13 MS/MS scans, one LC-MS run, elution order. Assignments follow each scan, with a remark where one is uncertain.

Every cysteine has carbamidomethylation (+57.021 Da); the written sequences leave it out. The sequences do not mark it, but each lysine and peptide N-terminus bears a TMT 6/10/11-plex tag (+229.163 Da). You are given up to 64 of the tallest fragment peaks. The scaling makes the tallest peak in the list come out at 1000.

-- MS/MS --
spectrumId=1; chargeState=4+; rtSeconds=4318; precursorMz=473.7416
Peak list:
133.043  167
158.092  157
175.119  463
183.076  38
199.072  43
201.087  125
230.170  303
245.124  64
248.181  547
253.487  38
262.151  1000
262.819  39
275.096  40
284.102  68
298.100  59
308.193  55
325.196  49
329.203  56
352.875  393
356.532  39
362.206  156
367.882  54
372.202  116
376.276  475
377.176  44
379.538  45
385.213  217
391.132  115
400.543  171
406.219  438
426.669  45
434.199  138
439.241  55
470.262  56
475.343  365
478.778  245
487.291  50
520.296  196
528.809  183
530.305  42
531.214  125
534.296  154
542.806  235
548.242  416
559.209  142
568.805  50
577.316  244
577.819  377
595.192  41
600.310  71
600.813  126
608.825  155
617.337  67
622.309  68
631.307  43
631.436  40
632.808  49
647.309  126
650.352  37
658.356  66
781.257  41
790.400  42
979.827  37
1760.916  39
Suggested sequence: RDRELGQCVNGDSR with an M+1 precursor
Confidence: confident
Chemical formula: C71[13C]4H128N27[15N]O27S; Protein: Pleckstrin homology domain-containing family A member 7 (PLEKHA7, Q6IQ23); Residues the ladder does not order: R1-R3, L5-G6
Ions assigned: 175.119 is y1; 262.151 is y2; 377.176 is y3; 434.199 is y4; 548.242 is y5; 647.309 is y6; 329.203 is b3^2+; 262.819 is b4^3+; 478.778 is b6^2+; 542.806 is b7^2+; 362.206 is b7^3+; 158.092 is y1-17; 245.124 is y2-17; 531.214 is y5-17; 385.213 is b4-17^2+; 470.262 is b6-17^2+; 534.296 is b7-17^2+; 133.043 is Imm-C(cam); 230.170 is tag ion

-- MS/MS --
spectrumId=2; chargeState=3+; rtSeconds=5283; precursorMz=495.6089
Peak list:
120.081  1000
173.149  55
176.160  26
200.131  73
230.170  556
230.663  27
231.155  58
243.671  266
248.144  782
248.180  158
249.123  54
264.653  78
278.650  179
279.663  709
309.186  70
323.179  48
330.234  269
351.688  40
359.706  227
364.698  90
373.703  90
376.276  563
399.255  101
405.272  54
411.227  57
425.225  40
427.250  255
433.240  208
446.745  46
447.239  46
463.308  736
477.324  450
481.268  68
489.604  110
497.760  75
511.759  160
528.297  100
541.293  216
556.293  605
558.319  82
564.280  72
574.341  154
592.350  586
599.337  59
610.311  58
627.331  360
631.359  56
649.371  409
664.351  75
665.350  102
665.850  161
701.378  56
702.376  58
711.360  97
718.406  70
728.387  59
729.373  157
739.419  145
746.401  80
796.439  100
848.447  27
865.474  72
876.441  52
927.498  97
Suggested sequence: RGDSTFESK
Confidence: confident
Chemical formula: C58[13C]8H107N15[15N]2O21; Protein: Fibrinogen alpha chain (FGA, P02671); Cleavage: one end was not made by the enzyme; Residues the ladder does not order: R1-D3
Ions assigned: 376.276 is y1; 463.308 is y2; 592.350 is y3; 739.419 is y4; 927.498 is y6; 558.319 is b3; 279.663 is b3^2+; 323.179 is b4^2+; 746.401 is b5; 373.703 is b5^2+; 447.239 is b6^2+; 511.759 is b7^2+; 574.341 is y3-18; 541.293 is b3-17; 728.387 is b5-18; 729.373 is b5-17; 364.698 is b5-18^2+; 876.441 is b6-17; 718.406 is a5; 489.604 is prec-18^3+; 249.123 is internal-TF; 120.081 is Imm-F; 230.170 is tag ion

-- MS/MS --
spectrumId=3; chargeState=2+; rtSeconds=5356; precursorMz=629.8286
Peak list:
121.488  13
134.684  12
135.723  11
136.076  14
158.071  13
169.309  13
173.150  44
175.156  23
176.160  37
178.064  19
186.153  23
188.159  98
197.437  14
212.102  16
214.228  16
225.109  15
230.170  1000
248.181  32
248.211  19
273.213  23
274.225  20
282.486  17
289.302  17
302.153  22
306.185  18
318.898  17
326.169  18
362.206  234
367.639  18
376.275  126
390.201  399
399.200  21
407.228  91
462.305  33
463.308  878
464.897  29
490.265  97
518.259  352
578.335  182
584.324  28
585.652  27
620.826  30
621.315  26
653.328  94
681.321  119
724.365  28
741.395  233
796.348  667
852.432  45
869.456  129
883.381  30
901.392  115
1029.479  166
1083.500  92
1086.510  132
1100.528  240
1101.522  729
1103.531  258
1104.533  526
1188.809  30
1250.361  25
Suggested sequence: CGFSDSK
Confidence: likely
Ions assigned: 376.275 is y1; 463.308 is y2; 578.335 is y3; 869.456 is y6; 390.201 is b1; 681.321 is b4; 796.348 is b5; 883.381 is b6; 852.432 is y6-17; 362.206 is a1; 653.328 is a4; 620.826 is prec-18^2+; 621.315 is prec-17^2+; 230.170 is tag ion

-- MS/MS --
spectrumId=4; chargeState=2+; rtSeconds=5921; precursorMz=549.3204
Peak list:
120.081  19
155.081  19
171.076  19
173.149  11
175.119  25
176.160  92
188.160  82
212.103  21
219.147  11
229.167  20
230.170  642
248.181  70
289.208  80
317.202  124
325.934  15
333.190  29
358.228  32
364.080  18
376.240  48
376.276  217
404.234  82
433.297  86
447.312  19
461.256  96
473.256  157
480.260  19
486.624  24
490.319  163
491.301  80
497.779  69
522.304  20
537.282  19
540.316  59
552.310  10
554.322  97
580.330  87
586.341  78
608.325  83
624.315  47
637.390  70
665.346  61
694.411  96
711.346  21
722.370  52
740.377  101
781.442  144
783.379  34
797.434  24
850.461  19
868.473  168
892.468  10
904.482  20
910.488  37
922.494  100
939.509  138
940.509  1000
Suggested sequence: SSGFGGK
Confidence: confident
Chemical formula: C43[13C]8H82N10[15N]2O14; Protein: Src substrate cortactin (CTTN, Q14247); Cleavage: one end was not made by the enzyme; Residues the ladder does not order: none
Ions assigned: 376.276 is y1; 433.297 is y2; 490.319 is y3; 637.390 is y4; 694.411 is y5; 781.442 is y6; 317.202 is b1; 404.234 is b2; 461.256 is b3; 608.325 is b4; 665.346 is b5; 722.370 is b6; 289.208 is a1; 376.240 is a2; 580.330 is a4; 540.316 is prec-18^2+; 120.081 is Imm-F; 230.170 is tag ion

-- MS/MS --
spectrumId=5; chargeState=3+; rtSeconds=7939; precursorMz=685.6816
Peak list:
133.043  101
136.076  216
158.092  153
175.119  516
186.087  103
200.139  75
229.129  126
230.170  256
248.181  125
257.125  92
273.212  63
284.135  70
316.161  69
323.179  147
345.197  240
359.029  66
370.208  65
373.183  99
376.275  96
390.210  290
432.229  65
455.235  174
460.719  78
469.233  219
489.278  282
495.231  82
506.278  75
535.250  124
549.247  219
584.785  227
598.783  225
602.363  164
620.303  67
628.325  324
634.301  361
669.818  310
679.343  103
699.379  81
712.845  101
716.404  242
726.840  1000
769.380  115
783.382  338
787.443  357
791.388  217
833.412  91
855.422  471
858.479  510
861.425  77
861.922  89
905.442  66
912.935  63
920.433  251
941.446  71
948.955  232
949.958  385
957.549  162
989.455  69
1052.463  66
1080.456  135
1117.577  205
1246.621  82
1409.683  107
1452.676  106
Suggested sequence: DSGRYECVAANLVGSAR with an M+1 precursor
Confidence: confident
Chemical formula: C82[13C]4H141N26[15N]O29S; Protein: Matrix-remodeling-associated protein 5 (MXRA5, Q9NR99); Residues the ladder does not order: G3-R4, S15-A16
Ions assigned: 175.119 is y1; 390.210 is y4; 489.278 is y5; 602.363 is y6; 716.404 is y7; 787.443 is y8; 858.479 is y9; 957.549 is y10; 1117.577 is y11; 1246.621 is y12; 1409.683 is y13; 855.422 is y16^2+; 345.197 is b1; 432.229 is b2; 323.179 is b4^2+; 469.233 is b6^2+; 549.247 is b7^2+; 598.783 is b8^2+; 634.301 is b9^2+; 669.818 is b10^2+; 1452.676 is b11; 726.840 is b11^2+; 783.382 is b12^2+; 861.425 is b14^2+; 158.092 is y1-17; 229.129 is y2-17; 316.161 is y3-17; 373.183 is y4-17; 699.379 is y7-17; 628.325 is b4-17; 791.388 is b5-17; 920.433 is b6-17; 460.719 is b6-17^2+; 1080.456 is b7-17; 679.343 is prec-18^3+; 186.087 is internal-AN; 257.125 is internal-AAN; 370.208 is internal-AANL; 133.043 is Imm-C(cam); 136.076 is Imm-Y; 230.170 is tag ion; 861.922 is b14^2+ iso1

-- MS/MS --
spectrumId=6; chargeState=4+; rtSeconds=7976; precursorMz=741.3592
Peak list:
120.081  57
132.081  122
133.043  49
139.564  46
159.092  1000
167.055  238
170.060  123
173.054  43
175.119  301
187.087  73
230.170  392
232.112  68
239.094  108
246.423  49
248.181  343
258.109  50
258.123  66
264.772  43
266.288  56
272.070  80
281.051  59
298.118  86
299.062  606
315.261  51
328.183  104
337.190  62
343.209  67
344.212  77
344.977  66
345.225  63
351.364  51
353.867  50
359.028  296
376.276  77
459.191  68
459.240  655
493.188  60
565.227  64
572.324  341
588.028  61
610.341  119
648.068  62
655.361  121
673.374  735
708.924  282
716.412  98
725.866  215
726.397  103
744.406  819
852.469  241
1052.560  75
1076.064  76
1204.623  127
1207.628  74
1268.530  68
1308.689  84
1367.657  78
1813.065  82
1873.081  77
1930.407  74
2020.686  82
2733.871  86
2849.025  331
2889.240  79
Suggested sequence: NDITAWQECVNNSM(ox)AQLEHQAVR with an M+3 precursor
Confidence: likely
Runners-up: NDITAW(ox)QECVNNSMAQLEHQAVR with an M+3 precursor [unlikely]
Protein: Pre-mRNA-splicing factor SPF27 (BCAS2, O75934)
Ions assigned for the leading candidate: 175.119 is y1; 345.225 is y3; 610.341 is y5; 852.469 is y7; 344.212 is b1; 459.240 is b2; 572.324 is b3; 673.374 is b4; 744.406 is b5; 655.361 is b4-18; 726.397 is b5-18; 716.412 is a5; 258.109 is internal-QE; 258.123 is internal-AW; 133.043 is Imm-C(cam); 159.092 is Imm-W; 230.170 is tag ion

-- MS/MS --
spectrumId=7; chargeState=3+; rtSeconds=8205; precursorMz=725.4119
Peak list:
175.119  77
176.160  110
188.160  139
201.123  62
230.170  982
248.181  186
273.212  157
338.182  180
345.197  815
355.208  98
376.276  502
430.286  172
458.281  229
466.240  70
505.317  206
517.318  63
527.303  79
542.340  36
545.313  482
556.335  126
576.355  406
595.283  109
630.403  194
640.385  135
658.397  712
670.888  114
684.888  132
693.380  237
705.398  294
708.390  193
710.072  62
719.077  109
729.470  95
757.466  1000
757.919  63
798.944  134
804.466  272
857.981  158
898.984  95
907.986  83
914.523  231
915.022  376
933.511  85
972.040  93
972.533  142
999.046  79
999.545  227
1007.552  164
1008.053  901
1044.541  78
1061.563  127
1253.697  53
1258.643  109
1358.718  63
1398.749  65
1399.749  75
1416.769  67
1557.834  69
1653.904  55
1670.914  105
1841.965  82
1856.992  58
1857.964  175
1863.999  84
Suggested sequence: DISLVPTRQEVEAEK with an M+2 precursor
Confidence: probable
Chemical formula: C89[13C]8H164N22[15N]2O31; Protein: Pleckstrin homology domain-containing family A member 6 (PLEKHA6, Q9Y2H5); Residues the ladder does not order: P6-R8
Ions assigned: 376.276 is y1; 505.317 is y2; 576.355 is y3; 705.398 is y4; 804.466 is y5; 933.511 is y6; 1061.563 is y7; 708.390 is y10^2+; 757.919 is y11^2+; 857.981 is y13^2+; 914.523 is y14^2+; 345.197 is b1; 458.281 is b2; 545.313 is b3; 658.397 is b4; 757.466 is b5; 556.335 is b8^2+; 684.888 is b10^2+; 798.944 is b12^2+; 898.984 is b14^2+; 1044.541 is y7-17; 1398.749 is y10-17; 527.303 is b3-18; 640.385 is b4-18; 430.286 is a2; 517.318 is a3; 630.403 is a4; 729.470 is a5; 719.077 is prec-17^3+; 201.123 is internal-IS; 355.208 is internal-PTR; 230.170 is tag ion; 915.022 is y14^2+ iso1; 1399.749 is y10-17 iso1

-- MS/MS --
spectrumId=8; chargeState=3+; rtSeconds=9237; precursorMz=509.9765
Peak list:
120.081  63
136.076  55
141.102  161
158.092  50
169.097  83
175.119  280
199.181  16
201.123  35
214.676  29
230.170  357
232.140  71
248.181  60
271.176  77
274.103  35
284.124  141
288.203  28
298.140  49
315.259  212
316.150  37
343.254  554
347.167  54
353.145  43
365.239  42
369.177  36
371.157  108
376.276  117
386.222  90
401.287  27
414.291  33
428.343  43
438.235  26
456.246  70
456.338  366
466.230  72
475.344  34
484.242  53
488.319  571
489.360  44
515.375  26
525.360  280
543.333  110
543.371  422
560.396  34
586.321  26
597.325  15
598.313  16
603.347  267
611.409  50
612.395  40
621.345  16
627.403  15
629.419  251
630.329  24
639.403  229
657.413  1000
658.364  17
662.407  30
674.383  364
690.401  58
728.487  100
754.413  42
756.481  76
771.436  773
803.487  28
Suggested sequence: IISNVPADSLIR with an M+1 precursor
Confidence: confident
Chemical formula: C65[13C]4H120N17[15N]O20; Protein: Tyrosine-protein kinase BAZ1B (BAZ1B, Q9UIG0); Residues the ladder does not order: none
Ions assigned: 175.119 is y1; 288.203 is y2; 401.287 is y3; 488.319 is y4; 603.347 is y5; 674.383 is y6; 771.436 is y7; 386.222 is y7^2+; 343.254 is b1; 456.338 is b2; 543.371 is b3; 657.413 is b4; 756.481 is b5; 158.092 is y1-17; 271.176 is y2-17; 586.321 is y5-17; 754.413 is y7-17; 525.360 is b3-18; 639.403 is b4-18; 315.259 is a1; 428.343 is a2; 515.375 is a3; 629.419 is a4; 728.487 is a5; 141.102 is internal-PA-28; 169.097 is internal-PA; 201.123 is internal-IS; 274.103 is internal-ADS; 284.124 is internal-PAD; 298.140 is internal-DSL-18; 316.150 is internal-DSL; 371.157 is internal-PADS; 484.242 is internal-PADSL; 597.325 is internal-PADSLI; 230.170 is tag ion

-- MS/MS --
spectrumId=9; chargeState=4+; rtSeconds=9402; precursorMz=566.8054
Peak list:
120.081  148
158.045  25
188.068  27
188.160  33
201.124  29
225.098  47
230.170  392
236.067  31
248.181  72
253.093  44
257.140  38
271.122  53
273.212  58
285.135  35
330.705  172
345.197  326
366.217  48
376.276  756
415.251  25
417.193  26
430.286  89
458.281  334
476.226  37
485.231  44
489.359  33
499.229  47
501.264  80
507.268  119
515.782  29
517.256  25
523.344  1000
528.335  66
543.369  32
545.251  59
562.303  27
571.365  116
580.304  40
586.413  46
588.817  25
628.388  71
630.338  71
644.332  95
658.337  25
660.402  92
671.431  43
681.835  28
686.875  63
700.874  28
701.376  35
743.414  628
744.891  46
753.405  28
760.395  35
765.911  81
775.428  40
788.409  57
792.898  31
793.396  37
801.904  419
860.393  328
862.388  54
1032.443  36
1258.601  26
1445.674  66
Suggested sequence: DLIGDMREQLSDHFK with an M+2 precursor
Confidence: confident
Chemical formula: C93[13C]8H162N24[15N]2O30S; Protein: Annexin A10 (ANXA10, Q9UJ72); Residues the ladder does not order: M6-R7
Ions assigned: 376.276 is y1; 523.344 is y2; 660.402 is y3; 330.705 is y3^2+; 775.428 is y4; 760.395 is y10^2+; 507.268 is y10^3+; 345.197 is b1; 458.281 is b2; 571.365 is b3; 628.388 is b4; 743.414 is b5; 515.782 is b7^2+; 580.304 is b8^2+; 644.332 is b9^2+; 700.874 is b10^2+; 801.904 is b12^2+; 792.898 is b12-18^2+; 793.396 is b12-17^2+; 430.286 is a2; 543.369 is a3; 201.124 is internal-LS; 225.098 is internal-DH-28; 253.093 is internal-DH; 257.140 is internal-HF-28; 285.135 is internal-HF; 417.193 is internal-MRE; 545.251 is internal-MREQ; 120.081 is Imm-F; 230.170 is tag ion; 701.376 is b10^2+ iso1

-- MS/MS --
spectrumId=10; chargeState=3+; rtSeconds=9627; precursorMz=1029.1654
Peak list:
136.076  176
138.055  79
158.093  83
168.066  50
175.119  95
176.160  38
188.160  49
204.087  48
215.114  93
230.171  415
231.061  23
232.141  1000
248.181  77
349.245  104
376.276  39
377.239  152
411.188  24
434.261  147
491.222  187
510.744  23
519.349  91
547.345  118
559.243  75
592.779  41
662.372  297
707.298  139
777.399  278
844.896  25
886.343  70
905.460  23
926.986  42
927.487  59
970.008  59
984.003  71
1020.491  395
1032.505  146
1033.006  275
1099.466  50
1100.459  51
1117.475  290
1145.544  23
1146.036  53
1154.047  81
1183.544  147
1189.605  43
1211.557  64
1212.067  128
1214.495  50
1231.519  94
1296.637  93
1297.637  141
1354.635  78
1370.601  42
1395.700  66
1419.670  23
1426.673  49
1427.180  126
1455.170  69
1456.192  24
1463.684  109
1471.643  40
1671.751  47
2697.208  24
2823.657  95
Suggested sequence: FGIDDQDYLVSLTRNPPSESEGSDGR with an M+2 precursor
Confidence: confident
Chemical formula: C128[13C]4H204N35[15N]O49; Protein: Phosphatidylinositol 5-phosphate 4-kinase type-2 gamma (PIP4K2C, Q8TBX8); Residues the ladder does not order: S11-R14, P16-E19, S20-E21, G22-D24
Ions assigned: 175.119 is y1; 232.141 is y2; 491.222 is y5; 707.298 is y7; 1117.475 is y11; 559.243 is y11^2+; 1231.519 is y12; 844.896 is y16^2+; 1032.505 is y19^2+; 1154.047 is y21^2+; 1211.557 is y22^2+; 377.239 is b1; 434.261 is b2; 547.345 is b3; 662.372 is b4; 777.399 is b5; 905.460 is b6; 1020.491 is b7; 1183.544 is b8; 1296.637 is b9; 1395.700 is b10; 926.986 is b14^2+; 984.003 is b15^2+; 1426.673 is b24^2+; 158.093 is y1-17; 215.114 is y2-17; 1099.466 is y11-18; 1100.459 is y11-17; 1214.495 is y12-17; 1370.601 is y13-17; 1471.643 is y14-17; 1671.751 is y16-17; 1145.544 is y21-17^2+; 349.245 is a1; 519.349 is a3; 231.061 is internal-DD; 411.188 is internal-PPSE; 136.076 is Imm-Y; 230.171 is tag ion; 927.487 is b14^2+ iso1; 1033.006 is y19^2+ iso1; 1146.036 is y21-17^2+ iso1; 1212.067 is y22^2+ iso1; 1297.637 is b9 iso1; 1427.180 is b24^2+ iso1

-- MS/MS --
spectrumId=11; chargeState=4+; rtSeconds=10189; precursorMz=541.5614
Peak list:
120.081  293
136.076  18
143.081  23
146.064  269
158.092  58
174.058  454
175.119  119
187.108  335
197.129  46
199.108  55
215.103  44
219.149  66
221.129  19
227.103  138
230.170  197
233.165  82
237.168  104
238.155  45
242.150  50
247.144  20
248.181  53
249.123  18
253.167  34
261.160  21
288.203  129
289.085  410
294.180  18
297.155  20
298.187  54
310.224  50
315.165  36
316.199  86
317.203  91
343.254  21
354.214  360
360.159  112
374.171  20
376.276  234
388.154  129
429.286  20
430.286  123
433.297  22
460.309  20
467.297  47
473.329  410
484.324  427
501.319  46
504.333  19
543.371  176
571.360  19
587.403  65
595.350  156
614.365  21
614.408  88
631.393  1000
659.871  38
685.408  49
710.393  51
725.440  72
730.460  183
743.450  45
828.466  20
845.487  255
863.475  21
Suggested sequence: SILAETEGMLRDLQK with an M+1 precursor
Confidence: probable
Chemical formula: C88[13C]8H166N22[15N]2O29S; Protein: Ribosome-binding protein 1 (RRBP1, Q9P2E9); Residues the ladder does not order: G8-M9, L10-L13
Ions assigned: 376.276 is y1; 504.333 is y2; 501.319 is y6^2+; 595.350 is y8^2+; 659.871 is y9^2+; 710.393 is y10^2+; 317.203 is b1; 430.286 is b2; 543.371 is b3; 614.408 is b4; 743.450 is b5; 725.440 is b5-18; 230.170 is tag ion

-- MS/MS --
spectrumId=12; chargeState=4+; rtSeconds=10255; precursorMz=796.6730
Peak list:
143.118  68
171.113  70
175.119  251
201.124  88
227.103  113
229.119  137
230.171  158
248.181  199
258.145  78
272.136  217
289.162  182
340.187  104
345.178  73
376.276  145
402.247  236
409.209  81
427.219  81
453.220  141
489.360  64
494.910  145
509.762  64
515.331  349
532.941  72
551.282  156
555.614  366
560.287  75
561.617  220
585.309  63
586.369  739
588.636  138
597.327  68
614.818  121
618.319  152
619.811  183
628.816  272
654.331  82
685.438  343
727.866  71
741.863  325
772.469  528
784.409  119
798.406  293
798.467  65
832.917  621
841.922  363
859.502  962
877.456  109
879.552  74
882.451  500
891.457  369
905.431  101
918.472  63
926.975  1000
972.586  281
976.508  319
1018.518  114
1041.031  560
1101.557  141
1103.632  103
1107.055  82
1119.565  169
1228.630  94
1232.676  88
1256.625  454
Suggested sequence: Q(-nh3)SPEHNLTHPELSVAVEMLSSVALINR
Confidence: possible
Runners-up: QSPEHN(-nh3)LTHPELSVAVEMLSSVALINR [unlikely]
Ions assigned for the leading candidate: 175.119 is y1; 289.162 is y2; 402.247 is y3; 515.331 is y4; 586.369 is y5; 685.438 is y6; 772.469 is y7; 859.502 is y8; 972.586 is y9; 1103.632 is y10; 1232.676 is y11; 654.331 is b4; 905.431 is b6; 453.220 is b6^2+; 1018.518 is b7; 509.762 is b7^2+; 1119.565 is b8; 560.287 is b8^2+; 1256.625 is b9; 628.816 is b9^2+; 741.863 is b11^2+; 494.910 is b11^3+; 798.406 is b12^2+; 841.922 is b13^2+; 561.617 is b13^3+; 891.457 is b14^2+; 926.975 is b15^2+; 618.319 is b15^3+; 976.508 is b16^2+; 1041.031 is b17^2+; 272.136 is y2-17; 1101.557 is b8-18; 551.282 is b8-18^2+; 619.811 is b9-18^2+; 832.917 is b13-18^2+; 882.451 is b14-18^2+; 1228.630 is a9; 143.118 is internal-VA-28; 171.113 is internal-VA; 201.124 is internal-LS; 227.103 is internal-PE; 229.119 is internal-VE; 258.145 is internal-SVA; 340.187 is internal-PEL; 345.178 is internal-SSVA; 427.219 is internal-PELS; 597.327 is internal-PELSVA; 230.171 is tag ion

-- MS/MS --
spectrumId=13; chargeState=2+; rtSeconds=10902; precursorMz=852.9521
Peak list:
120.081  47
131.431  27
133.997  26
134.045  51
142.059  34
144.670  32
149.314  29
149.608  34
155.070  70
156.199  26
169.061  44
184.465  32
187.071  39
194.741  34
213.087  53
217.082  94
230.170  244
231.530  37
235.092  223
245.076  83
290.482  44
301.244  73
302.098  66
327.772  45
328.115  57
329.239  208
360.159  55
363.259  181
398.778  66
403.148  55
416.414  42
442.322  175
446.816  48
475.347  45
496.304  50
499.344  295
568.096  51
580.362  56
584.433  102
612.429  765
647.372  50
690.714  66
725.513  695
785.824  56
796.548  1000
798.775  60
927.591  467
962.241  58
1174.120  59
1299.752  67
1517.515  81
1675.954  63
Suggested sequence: VLGILAMIDEGETD
Confidence: confident
Chemical formula: C71[13C]4H126N15[15N]O26S; Protein: Inorganic pyrophosphatase (PPA1, Q15181); Cleavage: one end was not made by the enzyme; Residues the ladder does not order: I8-E12
Ions assigned: 134.045 is y1; 235.092 is y2; 329.239 is b1; 442.322 is b2; 499.344 is b3; 612.429 is b4; 725.513 is b5; 796.548 is b6; 927.591 is b7; 217.082 is y2-18; 403.148 is y4-18; 301.244 is a1; 584.433 is a4; 169.061 is internal-EG-18; 187.071 is internal-EG; 245.076 is internal-DE; 302.098 is internal-DEG; 360.159 is internal-MID; 230.170 is tag ion

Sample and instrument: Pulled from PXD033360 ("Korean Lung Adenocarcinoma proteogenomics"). Organism of origin: Homo sapiens. Recorded for this sample: material: lung tissue; clinical group: never-smoker lung adenocarcinoma without EGFR or ALK alteration; extract: tryptic peptides, high-pH reversed-phase fraction, global proteome; fraction: 9. Cleavage enzyme: trypsin. The fragmentation method was HCD, and the measurements were made on Q Exactive.